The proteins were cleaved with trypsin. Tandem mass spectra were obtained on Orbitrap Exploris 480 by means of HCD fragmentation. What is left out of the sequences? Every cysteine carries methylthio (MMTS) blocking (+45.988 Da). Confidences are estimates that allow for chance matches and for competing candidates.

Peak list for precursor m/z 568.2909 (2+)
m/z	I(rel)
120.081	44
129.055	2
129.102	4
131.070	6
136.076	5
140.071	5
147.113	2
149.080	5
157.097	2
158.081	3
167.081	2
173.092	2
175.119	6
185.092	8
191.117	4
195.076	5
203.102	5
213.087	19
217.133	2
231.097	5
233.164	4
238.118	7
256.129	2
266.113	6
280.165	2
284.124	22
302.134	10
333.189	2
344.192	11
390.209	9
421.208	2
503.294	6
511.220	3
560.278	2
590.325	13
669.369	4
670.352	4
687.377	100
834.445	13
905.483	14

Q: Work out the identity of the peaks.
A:
m/z 175.119: y1 +R
m/z 333.189: y3 +AS
m/z 390.209: y4 +G
m/z 503.294: y5 +L
m/z 590.325: y6 +S
m/z 687.377: y7 +P
m/z 344.192: y7^2+
m/z 834.445: y8 +F
m/z 905.483: y9 +A
m/z 231.097: b2 +ET
m/z 302.134: b3 +A
m/z 669.369: y7-H2O
m/z 670.352: y7-NH3
m/z 213.087: b2-H2O
m/z 284.124: b3-H2O
m/z 203.102: a2
m/z 157.097: int PS-CO
m/z 167.081: int PS-H2O
m/z 173.092: int TA
m/z 185.092: int PS
m/z 120.081: imm. F

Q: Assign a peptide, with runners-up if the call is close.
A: ETAFPSLGASR
Chance of being right: 0.99

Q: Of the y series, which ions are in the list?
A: y1, y3, y4, y5, y6, y7, y8 and y9.

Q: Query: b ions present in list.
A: b2 and b3.

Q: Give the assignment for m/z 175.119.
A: The peak at m/z 175.119 comes from y1, that is, the last residue (R), charge 1+.